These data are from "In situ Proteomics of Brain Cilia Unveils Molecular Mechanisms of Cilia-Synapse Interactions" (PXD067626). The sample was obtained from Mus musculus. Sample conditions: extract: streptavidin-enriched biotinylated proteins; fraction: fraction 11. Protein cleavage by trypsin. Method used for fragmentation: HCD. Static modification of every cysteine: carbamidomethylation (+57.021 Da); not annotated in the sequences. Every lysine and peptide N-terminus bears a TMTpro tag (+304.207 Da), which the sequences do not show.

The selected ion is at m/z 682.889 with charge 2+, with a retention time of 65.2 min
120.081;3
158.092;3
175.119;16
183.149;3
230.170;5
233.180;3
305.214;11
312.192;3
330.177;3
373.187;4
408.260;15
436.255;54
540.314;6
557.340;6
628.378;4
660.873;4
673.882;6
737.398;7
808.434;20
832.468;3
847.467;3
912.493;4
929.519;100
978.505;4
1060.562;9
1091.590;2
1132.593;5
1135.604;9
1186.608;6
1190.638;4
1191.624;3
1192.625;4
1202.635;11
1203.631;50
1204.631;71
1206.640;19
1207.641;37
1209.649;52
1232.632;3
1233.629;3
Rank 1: MPGFAPLTAR
Confidence: confident
PTMs: only the fixed ones
Chemical formula: C56[13C]7H102N14[15N]2O15S
Share of listed intensity explained: 46%
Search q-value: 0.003
Order not shown by the fragments: G3-F4, P6-A9
Peak labels: y9 = 929.519, b1 = 436.255, b5 = 808.434, y1 = 175.119, a1 = 408.260, intact tag = 305.214, b4 = 737.398, y5-NH3 = 540.314, precursor-H2O++ = 673.882, y5 = 557.340, y9-NH3 = 912.493, y6 = 628.378, internal PGFA = 373.187, y8 = 832.468, y1-NH3 = 158.092, y3-NH3 = 330.177, imm. F = 120.081, internal PLT = 312.192